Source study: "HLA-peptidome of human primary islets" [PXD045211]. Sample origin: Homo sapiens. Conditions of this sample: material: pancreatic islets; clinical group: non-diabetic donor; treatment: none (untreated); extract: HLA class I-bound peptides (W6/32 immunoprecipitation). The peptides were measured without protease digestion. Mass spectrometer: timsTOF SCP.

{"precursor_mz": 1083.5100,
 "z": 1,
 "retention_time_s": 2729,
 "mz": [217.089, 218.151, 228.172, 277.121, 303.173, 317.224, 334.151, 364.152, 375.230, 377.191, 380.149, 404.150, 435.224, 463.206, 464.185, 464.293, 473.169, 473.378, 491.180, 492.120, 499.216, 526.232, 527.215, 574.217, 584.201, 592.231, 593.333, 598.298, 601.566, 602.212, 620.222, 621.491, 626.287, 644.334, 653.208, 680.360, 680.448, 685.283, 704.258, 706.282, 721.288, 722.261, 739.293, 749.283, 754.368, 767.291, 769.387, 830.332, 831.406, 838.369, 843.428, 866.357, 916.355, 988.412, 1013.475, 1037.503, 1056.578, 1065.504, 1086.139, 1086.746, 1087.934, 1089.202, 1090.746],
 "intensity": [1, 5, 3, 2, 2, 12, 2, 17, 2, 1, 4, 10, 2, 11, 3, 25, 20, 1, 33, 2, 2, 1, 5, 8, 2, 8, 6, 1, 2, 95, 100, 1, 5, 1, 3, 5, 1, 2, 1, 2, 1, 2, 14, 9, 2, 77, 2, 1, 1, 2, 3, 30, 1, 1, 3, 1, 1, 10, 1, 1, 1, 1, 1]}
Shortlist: {"(pyro)-QEYSEFVKA": 0.99}
PTMs: cyclisation to pyroglutamate on the N-terminus
Precursor error: +9.9 ppm
Bonds covered: 6 of 8
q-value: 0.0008
Protein: Rho GTPase-activating protein 29 (ARHGAP29, Q52LW3)
Organism: Homo sapiens
Residues whose order the peaks leave open: Q1-E2, K8-A9
Peak labels: 218.151 (y2) | 228.172 (internal VK) | 277.121 (internal EF) | 317.224 (y3) | 364.152 (internal SEF) | 380.149 (internal EYS) | 404.150 (b3) | 464.293 (y4) | 473.169 (b4-H2O) | 491.180 (b4) | 527.215 (internal YSEF) | 592.231 (a5) | 593.333 (y5) | 602.212 (b5-H2O) | 620.222 (b5) | 680.360 (y6) | 739.293 (a6) | 749.283 (b6-H2O) | 767.291 (b6) | 838.369 (a7) | 843.428 (y7) | 866.357 (b7) | 1065.504 (precursor-H2O)